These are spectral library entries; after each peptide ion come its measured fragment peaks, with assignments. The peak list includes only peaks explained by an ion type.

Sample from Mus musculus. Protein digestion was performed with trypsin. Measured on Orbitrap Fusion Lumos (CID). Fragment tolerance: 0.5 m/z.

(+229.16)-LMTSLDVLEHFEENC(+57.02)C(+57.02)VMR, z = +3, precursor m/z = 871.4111
[685.17,100] b10^2
[691.56,70] y10^2
[725.17,10] y5
[746.81,9] y11-18^2
[756.11,17] y11^2
[758.67,26] b11^2
[823.11,54] b12^2
[839.34,19] y6
[887.47,18] b13^2
[890.36,61] b6
[891.42,39] b6 M+1
[989.46,41] b7
[990.57,21] b7 M+1
[1097.31,42] y8
[1102.62,23] b8
[1103.60,19] b8 M+1
[1135.69,8] y18^2
[1231.60,42] b9
[1244.39,38] y9
[1381.56,13] y10
Certainty: very strong

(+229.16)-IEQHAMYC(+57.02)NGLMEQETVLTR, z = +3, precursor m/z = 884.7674
[404.67,47] b5^2
[470.45,31] b6^2 or y4-18
[551.77,39] b7^2
[589.31,41] y5
[773.82,99] b11^2
[808.54,76] b5
[846.63,100] y7
[848.53,46] y14-18^2
[903.84,36] b13^2
[939.77,38] b6
[968.08,34] b14^2
[975.52,39] y8
[1106.55,83] y9
Certainty: very strong

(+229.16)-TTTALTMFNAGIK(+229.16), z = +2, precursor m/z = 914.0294
[376.24,38] y1
[489.26,13] y2
[533.28,34] b3
[546.31,32] y3
[604.29,51] b4
[617.29,34] y4
[689.37,13] a5
[717.36,51] b5
[731.47,45] y5
[878.37,74] y6
[905.04,100] parent-18^2
[931.36,26] b7-18
[949.53,29] b7
[1009.48,50] y7
[1010.49,15] y7 M+1
[1096.74,35] b8
[1110.65,81] y8
[1210.39,30] b9
[1223.81,43] y9
[1281.67,28] b10
[1294.81,37] y10
[1338.67,21] b11
[1395.88,15] y11
[1451.76,26] b12
[1496.86,25] y12
Certainty: very strong

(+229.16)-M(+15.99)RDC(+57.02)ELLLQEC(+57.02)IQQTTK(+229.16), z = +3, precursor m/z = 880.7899
[376.09,32] y1
[477.30,73] y2
[578.31,99] y3
[638.72,29] b8^2
[702.81,64] b9^2
[706.33,50] y4
[767.38,39] b10^2
[834.29,84] y5
[835.13,19] y5 M+1
[847.50,100] b11^2
[904.07,32] b12^2
[947.47,17] y6
[968.13,80] b13^2
[1031.88,85] b14^2
[1050.51,26] b6
[1082.45,52] b15^2
[1107.47,29] y7
[1163.53,21] b7
[1276.51,22] b8
[1364.70,22] y9
Certainty: very strong

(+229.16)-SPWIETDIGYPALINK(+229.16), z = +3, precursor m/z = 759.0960
[376.23,13] y1
[442.85,40] y6^2
[473.32,6] y2-17
[490.31,47] y2
[524.41,11] y7^2
[529.87,11] b7^2
[552.79,7] y8^2
[586.30,31] b8^2
[600.39,6] b3
[603.30,42] y3
[604.23,7] y3 M+1
[609.29,5] y9^2
[614.82,88] b9^2
[696.50,66] b10^2
[713.37,12] b4
[716.36,11] y4
[744.90,12] b11^2
[780.35,18] b12^2
[787.39,5] y5
[837.03,55] b13^2
[842.31,8] b5
[866.45,6] y6-18
[884.40,100] y6 or b14-18^2
[893.49,48] b14^2
[950.53,4] b15^2
[1047.54,7] y7
[1058.47,15] b7
[1104.57,13] y8
[1171.59,11] b8
[1228.59,26] b9
[1229.67,5] b9 M+1
[1391.73,41] b10
[1392.76,13] b10 M+1
Certainty: very strong

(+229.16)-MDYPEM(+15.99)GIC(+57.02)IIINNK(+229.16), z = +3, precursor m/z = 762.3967
[376.26,16] y1
[490.30,24] y2
[535.20,10] b7^2
[552.18,10] y7^2
[591.72,36] b8^2
[604.28,51] y3
[621.16,8] b3-18
[639.29,18] b3
[671.78,29] b9^2
[717.44,57] y4
[728.40,59] b10^2
[784.89,100] b11^2
[813.41,8] y5-17
[830.43,27] y5
[841.43,39] b12^2
[955.53,34] b14^2
[1069.39,11] b7
[1103.69,13] y7
[1182.46,22] b8
Certainty: strong
Could also be: (+229.16)-M(+15.99)DYPEMGIC(+57.02)IIINNK(+229.16) - very weak